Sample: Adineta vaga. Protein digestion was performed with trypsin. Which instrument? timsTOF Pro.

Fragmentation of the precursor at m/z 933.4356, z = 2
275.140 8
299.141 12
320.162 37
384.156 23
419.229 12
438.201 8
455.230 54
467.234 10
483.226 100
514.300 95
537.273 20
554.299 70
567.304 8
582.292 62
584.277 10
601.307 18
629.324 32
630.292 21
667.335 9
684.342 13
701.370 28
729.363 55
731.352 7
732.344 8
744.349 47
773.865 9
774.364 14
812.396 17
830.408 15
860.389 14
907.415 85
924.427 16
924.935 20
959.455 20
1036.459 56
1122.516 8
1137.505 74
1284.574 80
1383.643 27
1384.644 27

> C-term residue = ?
Arginine, i.e. R.

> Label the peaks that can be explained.
| m/z | ion |
|---|---|
| 483.226 | b4 |
| 514.300 | y4 |
| 907.415 | y7 |
| 1284.574 | y10 |
| 1137.505 | y9 |
| 554.299 | a5 |
| 582.292 | b5 |
| 1036.459 | y8 |
| 729.363 | b6 |
| 455.230 | a4 |
| 744.349 | y6 |
| 320.162 | b3 |
| 629.324 | y5 |
| 701.370 | a6 |
| 1384.644 | y11 iso1 |
| 1383.643 | y11 |
| 384.156 | internal GYY |
| 959.455 | b8 |
| 924.935 | precursor-H2O 2+ iso1 |
| 812.396 | b7-H2O |
| 924.427 | precursor-H2O 2+ |
| 830.408 | b7 |
| 774.364 | y12 2+ iso1 |
| 773.865 | y12 2+ |
| 1122.516 | b9 |

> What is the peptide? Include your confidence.
VGYYVFTEYDDPELR, 0.99